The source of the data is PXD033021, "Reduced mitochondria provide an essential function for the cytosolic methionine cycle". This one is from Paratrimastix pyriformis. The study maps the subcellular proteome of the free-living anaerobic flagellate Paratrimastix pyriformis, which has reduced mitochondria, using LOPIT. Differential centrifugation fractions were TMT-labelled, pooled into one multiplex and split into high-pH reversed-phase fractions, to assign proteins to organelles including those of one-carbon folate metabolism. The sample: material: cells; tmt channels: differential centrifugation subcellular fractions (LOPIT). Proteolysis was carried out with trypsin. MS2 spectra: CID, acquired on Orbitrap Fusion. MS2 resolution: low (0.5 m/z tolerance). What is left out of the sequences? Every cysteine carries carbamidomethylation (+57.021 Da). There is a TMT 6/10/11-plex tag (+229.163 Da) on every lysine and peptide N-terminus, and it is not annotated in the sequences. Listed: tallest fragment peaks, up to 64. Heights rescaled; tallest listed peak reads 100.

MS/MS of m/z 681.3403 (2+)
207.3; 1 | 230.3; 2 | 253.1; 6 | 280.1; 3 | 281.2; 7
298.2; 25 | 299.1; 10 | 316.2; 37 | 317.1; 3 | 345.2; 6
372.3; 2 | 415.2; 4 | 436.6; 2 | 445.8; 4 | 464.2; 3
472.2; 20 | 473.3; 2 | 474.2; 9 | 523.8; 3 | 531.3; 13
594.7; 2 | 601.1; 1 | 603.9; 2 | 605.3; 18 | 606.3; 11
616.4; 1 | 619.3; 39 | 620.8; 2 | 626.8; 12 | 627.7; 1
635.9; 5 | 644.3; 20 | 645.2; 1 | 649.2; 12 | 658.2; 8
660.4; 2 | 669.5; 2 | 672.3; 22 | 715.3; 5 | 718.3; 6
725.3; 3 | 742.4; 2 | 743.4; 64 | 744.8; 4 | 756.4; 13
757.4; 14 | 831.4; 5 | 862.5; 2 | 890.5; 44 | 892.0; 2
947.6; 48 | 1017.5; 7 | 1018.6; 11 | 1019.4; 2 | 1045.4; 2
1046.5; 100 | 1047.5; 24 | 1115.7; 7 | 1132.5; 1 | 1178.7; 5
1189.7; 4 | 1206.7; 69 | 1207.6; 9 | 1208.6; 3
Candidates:
- DGELVFGVCH [0.99]
Mods: only the fixed ones
Calculated mass: 1360.6648 Da
Precursor error: +0.9 ppm
Bond coverage: 8 of 9
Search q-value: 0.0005
Source protein: Small subunit ribosomal protein S14e (PAPYR_1246, A0ABQ9YMN4)
Residues: 32-41
Taxon: Paratrimastix pyriformis
Peptide ends: one end was not made by the enzyme
Order not fixed by the main ion series: G2-E3
Peak assignments: 298.2 y2-H2O, 316.2 y2, 345.2 b1, 415.2 y3, 472.2 y4, 473.3 y4 M+1, 531.3 b3, 619.3 y5, 644.3 b4, 645.2 b4 M+1, 672.3 parent-H2O^2, 715.3 a5, 718.3 y6, 725.3 b5-H2O, 743.4 b5, 831.4 y7, 862.5 a6, 890.5 b6, 947.6 b7, 1017.5 y9, 1018.6 a8, 1046.5 b8, 1047.5 b8 M+1, 1178.7 a9, 1206.7 b9, 1207.6 b9 M+1